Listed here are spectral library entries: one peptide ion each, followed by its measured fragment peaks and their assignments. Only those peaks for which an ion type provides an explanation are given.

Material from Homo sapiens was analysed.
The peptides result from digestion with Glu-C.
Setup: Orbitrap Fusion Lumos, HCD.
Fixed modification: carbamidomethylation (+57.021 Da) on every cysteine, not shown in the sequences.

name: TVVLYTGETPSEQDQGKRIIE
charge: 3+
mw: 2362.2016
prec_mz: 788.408
ions:
  - [136.076, 16, "Y immonium"]
  - [173.129, 84, "a2"]
  - [185.165, 16, "VL-CO internal"]
  - [201.124, 100, "b2"]
  - [213.160, 16, "VL internal"]
  - [265.119, 8, "YT internal"]
  - [288.120, 13, "TGE internal"]
  - [300.192, 71, "b3"]
  - [413.277, 14, "b4"]
  - [530.331, 12, "y4"]
  - [557.221, 6, "PSEQD internal"]
  - [700.363, 49, "y12++"]
  - [715.446, 8, "y6"]
  - [750.887, 25, "y13++"]
  - [815.409, 7, "y14++"]
  - [843.505, 24, "y7"]
  - [843.919, 44, "y15++"]
  - [885.439, 9, "y16-H2O++"]
  - [894.443, 66, "y16++"]
  - [958.534, 7, "y8"]
  - [966.971, 10, "y17-H2O++"]
  - [967.470, 14, "y17-NH3++"]
  - [975.975, 69, "y17++"]
  - [1032.516, 30, "y18++"]
  - [1082.050, 23, "y19++"]
  - [1082.552, 34, "y19++ iso1"]
  - [1086.590, 10, "y9"]
  - [1302.668, 6, "y11"]
  - [1399.717, 60, "y12"]
  - [1500.763, 10, "y13"]
Match probability: 0.99

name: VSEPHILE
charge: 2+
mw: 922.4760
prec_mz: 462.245
ions:
  - [84.045, 42, "E-H2O immonium"]
  - [86.097, 84, "L/I immonium"]
  - [102.055, 67, "E immonium"]
  - [110.071, 39, "H immonium"]
  - [130.050, 33, "y1-H2O"]
  - [148.061, 77, "y1"]
  - [159.113, 100, "a2"]
  - [169.097, 36, "b2-H2O"]
  - [187.108, 60, "b2"]
  - [261.145, 19, "y2"]
  - [346.152, 18, "EPH-H2O internal"]
  - [348.204, 47, "PHI internal"]
  - [364.162, 17, "EPH internal"]
  - [451.194, 55, "SEPH internal"]
  - [511.289, 23, "y4"]
  - [608.341, 55, "y5"]
Match probability: 0.99

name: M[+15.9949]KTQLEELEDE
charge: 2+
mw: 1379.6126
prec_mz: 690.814
ions:
  - [101.071, 14, "Q immonium"]
  - [102.055, 41, "E immonium"]
  - [130.050, 25, "y1-H2O"]
  - [148.060, 100, "y1"]
  - [241.082, 14, "EE-H2O internal"]
  - [243.134, 33, "LE internal"]
  - [245.077, 45, "y2-H2O"]
  - [259.093, 22, "EE internal"]
  - [263.088, 96, "y2"]
  - [276.138, 19, "b2"]
  - [354.166, 16, "LEE-H2O internal"]
  - [358.161, 21, "LED internal"]
  - [372.177, 15, "LEE internal"]
  - [374.120, 16, "y3-H2O"]
  - [438.712, 24, "b7++"]
  - [618.329, 22, "b5"]
  - [747.372, 27, "b6"]
  - [876.415, 69, "b7"]
  - [989.499, 30, "b8"]
  - [1118.540, 16, "b9"]
Match probability: 0.99

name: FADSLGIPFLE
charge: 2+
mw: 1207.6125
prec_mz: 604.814
ions:
  - [86.097, 63, "L/I immonium"]
  - [102.055, 9, "E immonium"]
  - [120.081, 46, "F immonium"]
  - [130.050, 16, "y1-H2O"]
  - [148.061, 62, "y1"]
  - [191.118, 11, "a2"]
  - [217.134, 45, "PF-CO internal"]
  - [233.166, 12, "FL-CO internal"]
  - [245.130, 100, "PF internal"]
  - [258.146, 11, "SLG internal"]
  - [261.146, 59, "y2"]
  - [261.160, 13, "FL internal"]
  - [334.141, 13, "b3"]
  - [358.214, 38, "IPF internal"]
  - [373.172, 8, "DSLG internal"]
  - [403.162, 7, "b4-H2O"]
  - [408.214, 7, "y3"]
  - [505.268, 90, "y4"]
  - [573.273, 10, "b6-H2O"]
  - [591.281, 20, "b6"]
  - [676.370, 9, "a7"]
  - [686.355, 14, "b7-H2O"]
  - [704.364, 27, "b7"]
  - [948.487, 9, "b9"]
Match probability: 0.99